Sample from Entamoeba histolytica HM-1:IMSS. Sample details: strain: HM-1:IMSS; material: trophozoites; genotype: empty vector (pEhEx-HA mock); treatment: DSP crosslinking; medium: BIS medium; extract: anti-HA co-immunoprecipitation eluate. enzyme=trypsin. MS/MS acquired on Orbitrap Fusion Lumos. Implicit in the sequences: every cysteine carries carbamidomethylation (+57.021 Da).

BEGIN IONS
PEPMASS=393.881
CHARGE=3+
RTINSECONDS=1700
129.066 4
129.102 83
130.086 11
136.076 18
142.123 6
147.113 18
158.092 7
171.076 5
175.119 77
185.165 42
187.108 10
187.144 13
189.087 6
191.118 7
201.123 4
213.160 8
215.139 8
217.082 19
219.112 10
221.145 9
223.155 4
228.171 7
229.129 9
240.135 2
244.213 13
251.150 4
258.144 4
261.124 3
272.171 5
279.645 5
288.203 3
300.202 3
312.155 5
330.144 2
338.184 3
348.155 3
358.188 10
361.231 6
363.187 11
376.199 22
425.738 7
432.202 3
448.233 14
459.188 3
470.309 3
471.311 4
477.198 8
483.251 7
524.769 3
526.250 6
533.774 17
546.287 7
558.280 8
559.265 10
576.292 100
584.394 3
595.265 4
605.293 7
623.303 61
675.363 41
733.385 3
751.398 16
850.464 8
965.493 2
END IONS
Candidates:
- ITDVKPYSEK [99%]
PTMs: none
Cleavages seen: 8 of 9
Source protein: Ral GTPase-activating protein subunit alpha/beta N-terminal domain-containing protein (EHI_140360, C4M484)
Precursor neutral mass: 1178.621 Da
Order not shown by the fragments: S8-E9
Peak assignments:
- y1-H2O, 129.102
- y5, 623.303
- y6^2, 376.199
- y1, 147.113
- imm(Y), 136.076
- y9^2, 533.774
- y6, 751.398
- a2, 187.144
- y3, 363.187
- y1-NH3, 130.086
- b2, 215.139
- y7, 850.464
- int. PYSE, 477.198
- y5-H2O, 605.293
- y8^2, 483.251
- y7^2, 425.738
- y4, 526.250
- y5^2, 312.155
- y2-H2O, 258.144
- y9-H2O^2, 524.769
- y6-H2O, 733.385
- int. PYS, 348.155
- y8, 965.493
- int. PYS-H2O, 330.144